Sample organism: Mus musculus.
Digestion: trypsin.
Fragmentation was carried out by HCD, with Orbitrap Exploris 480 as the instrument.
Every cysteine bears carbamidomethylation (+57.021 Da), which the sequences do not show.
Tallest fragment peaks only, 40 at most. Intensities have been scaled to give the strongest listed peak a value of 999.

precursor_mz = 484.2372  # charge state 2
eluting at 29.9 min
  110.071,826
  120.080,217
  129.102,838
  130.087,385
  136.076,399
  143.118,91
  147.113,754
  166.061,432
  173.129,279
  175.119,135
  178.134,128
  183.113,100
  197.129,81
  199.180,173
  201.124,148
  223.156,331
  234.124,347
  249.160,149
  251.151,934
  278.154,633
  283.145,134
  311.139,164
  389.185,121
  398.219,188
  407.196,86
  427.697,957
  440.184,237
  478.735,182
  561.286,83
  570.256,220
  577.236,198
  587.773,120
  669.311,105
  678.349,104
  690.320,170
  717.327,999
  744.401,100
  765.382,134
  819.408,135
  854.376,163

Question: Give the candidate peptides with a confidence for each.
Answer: LHFYEMK (90%)

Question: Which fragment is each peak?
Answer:
110.071,Imm-H
120.080,Imm-F
129.102,y1-H2O
130.087,y1-NH3
136.076,Imm-Y
147.113,y1
223.156,a2
251.151,b2
278.154,y2
283.145,int(FY-CO)
311.139,int(FY)
389.185,y3-H2O
398.219,b3
407.196,y3
427.697,y6^2
440.184,int(FYE)
561.286,b4
570.256,y4
690.320,b5
717.327,y5

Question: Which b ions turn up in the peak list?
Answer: b2, b3, b4 and b5.